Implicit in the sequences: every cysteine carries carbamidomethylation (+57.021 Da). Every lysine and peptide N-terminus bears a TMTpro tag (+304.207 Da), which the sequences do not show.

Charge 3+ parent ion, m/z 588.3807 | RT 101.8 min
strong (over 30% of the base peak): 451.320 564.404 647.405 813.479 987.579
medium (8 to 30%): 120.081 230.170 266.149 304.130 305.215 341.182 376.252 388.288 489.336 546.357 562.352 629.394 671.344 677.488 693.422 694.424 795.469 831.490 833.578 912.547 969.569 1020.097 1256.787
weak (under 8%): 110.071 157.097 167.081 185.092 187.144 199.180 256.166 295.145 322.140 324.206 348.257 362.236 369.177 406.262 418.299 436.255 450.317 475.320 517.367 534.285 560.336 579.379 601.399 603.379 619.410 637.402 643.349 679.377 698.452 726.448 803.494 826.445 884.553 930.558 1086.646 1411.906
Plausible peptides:
1) AIGTPSVGVLLK (99%)
Calculated mass: 1762.1214 Da | Explained intensity: 69% | From protein: Protein furry homolog (Fry, E9Q8I9) | Protein's organism: Mus musculus | Observed mass: 1762.120 Da
Peak assignments:
* 157.097 = internal VG
* 167.081 = internal PS-H2O
* 185.092 = internal PS
* 256.166 = internal VGV
* 305.215 = tag ion
* 341.182 = internal PSVG
* 348.257 = a1
* 376.252 = b1
* 451.320 = y1
* 489.336 = b2
* 546.357 = b3
* 564.404 = y2
* 619.410 = a4
* 629.394 = b4-H2O
* 647.405 = b4
* 677.488 = y3
* 726.448 = b5-H2O
* 803.494 = a6
* 813.479 = b6-H2O
* 831.490 = b6
* 833.578 = y5
* 912.547 = b7-H2O
* 930.558 = b7
* 969.569 = b8-H2O
* 987.579 = b8
* 1086.646 = b9
* 1256.787 = y10-H2O

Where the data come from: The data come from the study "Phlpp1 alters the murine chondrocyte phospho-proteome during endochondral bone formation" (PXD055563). Species sampled: Mus musculus. Experimental condition: material: chondrocytes; extract: total protein (unenriched); fraction: 08. The protein sample was treated with trypsin for digestion. The instrument used was Orbitrap Fusion Lumos.